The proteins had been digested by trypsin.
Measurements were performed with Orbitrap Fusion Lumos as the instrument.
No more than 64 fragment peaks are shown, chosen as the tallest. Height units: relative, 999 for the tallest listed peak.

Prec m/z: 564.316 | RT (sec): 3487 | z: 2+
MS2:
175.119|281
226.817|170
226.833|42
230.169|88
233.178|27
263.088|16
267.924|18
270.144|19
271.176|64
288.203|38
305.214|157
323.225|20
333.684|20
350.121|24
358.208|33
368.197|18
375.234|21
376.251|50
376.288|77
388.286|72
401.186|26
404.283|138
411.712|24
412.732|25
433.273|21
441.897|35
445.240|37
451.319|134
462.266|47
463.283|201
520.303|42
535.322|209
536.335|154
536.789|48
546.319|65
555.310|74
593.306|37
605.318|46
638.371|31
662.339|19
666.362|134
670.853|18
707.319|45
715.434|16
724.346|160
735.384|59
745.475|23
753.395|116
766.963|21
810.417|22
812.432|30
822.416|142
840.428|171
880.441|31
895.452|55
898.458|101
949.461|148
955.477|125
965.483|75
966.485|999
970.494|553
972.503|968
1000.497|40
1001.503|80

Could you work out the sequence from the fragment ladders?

The precursor has m/z 564.316 and charge 2+, which gives a neutral mass of 1126.617 Da.

y series from the C-terminal end, starting value H2O + H+ (19.018):
y1 175.119: +156.101 = R
y2 288.203: +113.084 = L/I
y3 375.234: +87.031 = S
y4 462.266: +87.032 = S
y5 593.306: +131.040 = M
y6 724.346: +131.040 = M
From the last y ion to the intact peptide (MH+): 403.28 = V with the terminal +304.21

Series: b; read from: N-terminus; start: a proton (1.007):
b1 404.283: +403.276 = V with the terminal +304.21
b2 535.322: +131.039 = M
b3 666.362: +131.040 = M
b4 753.395: +87.033 = S
b5 840.428: +87.033 = S
Interval from the last b ion to the full peptide (MH+ less H2O): 269.19 = a gap consistent with L/I + R

The peptide in the match is (tmtpro)-VMMSSLR, at 1126.616 Da by calculation. Telling L from I takes more than these masses.

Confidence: 99%
Peak identities:
175.119,y1
271.176,y2-NH3
288.203,y2
305.214,whole tag
350.121,internal-MMS
358.208,y3-NH3
375.234,y3
376.288,a1
404.283,b1
445.240,y4-NH3
462.266,y4
535.322,b2
555.310,prec-H2O(2+)
593.306,y5
638.371,a3
666.362,b3
707.319,y6-NH3
724.346,y6
735.384,b4-H2O
753.395,b4
812.432,a5
822.416,b5-H2O
840.428,b5